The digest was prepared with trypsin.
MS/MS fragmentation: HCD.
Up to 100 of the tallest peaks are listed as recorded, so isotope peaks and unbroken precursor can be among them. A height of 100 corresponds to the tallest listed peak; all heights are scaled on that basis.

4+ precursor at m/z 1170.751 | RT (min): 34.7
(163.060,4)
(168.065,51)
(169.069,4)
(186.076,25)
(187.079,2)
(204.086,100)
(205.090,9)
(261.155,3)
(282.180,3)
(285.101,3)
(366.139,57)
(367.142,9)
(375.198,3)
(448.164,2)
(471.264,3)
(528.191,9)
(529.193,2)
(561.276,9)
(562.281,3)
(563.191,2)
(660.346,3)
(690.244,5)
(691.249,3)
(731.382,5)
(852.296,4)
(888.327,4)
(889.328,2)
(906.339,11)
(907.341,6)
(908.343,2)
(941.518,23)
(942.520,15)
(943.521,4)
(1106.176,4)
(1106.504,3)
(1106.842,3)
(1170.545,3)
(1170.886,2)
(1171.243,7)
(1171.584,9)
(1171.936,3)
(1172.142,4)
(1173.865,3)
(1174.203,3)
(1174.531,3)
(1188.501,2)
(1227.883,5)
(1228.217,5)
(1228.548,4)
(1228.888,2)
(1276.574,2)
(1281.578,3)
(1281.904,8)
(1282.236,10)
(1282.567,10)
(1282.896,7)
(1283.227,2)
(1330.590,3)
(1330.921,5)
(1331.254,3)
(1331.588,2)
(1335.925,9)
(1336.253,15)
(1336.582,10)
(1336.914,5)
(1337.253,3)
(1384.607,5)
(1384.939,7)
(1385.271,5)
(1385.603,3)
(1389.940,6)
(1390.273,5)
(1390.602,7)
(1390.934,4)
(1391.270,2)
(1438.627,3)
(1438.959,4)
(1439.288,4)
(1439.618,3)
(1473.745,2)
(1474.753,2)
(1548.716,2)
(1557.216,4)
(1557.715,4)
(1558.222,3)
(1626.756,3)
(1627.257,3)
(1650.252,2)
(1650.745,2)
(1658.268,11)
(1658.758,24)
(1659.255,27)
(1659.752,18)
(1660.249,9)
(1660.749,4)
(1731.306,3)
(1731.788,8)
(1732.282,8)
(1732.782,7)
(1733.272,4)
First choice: M[Oxidation]HYDQSQPPYYNVTAMNVPIAVWNGGK plus an N-glycan near 1582 Da; its composition is open, taking the precursor as the M+2 isotope peak
ID confidence: fairly confident
Observed mass: 4678.975 Da
What each peak is: 168.07: HexNAc-2H2O oxonium | 169.07: HexNAc-2H2O oxonium 13C | 186.08: HexNAc-H2O oxonium | 187.08: HexNAc-H2O oxonium 13C | 204.09: HexNAc oxonium | 205.09: HexNAc oxonium 13C | 261.16: y3 | 282.18: int(PIA) | 285.10: b2 | 366.14: HexHexNAc oxonium | 367.14: HexHexNAc oxonium 13C | 375.20: y4 | 448.16: b3 | 471.26: y9++ | 528.19: Hex2HexNAc oxonium | 529.19: Hex2HexNAc oxonium 13C | 561.28: y5 | 562.28: y5 13C | 563.19: b4 | 660.35: y6 | 731.38: y7 | 888.33: b7-H2O | 889.33: b7-H2O 13C | 906.34: b7 | 907.34: b7 13C | 908.34: b7 13C2 | 941.52: y9 | 942.52: y9 13C | 943.52: y9 13C2 | 1548.72: Y0++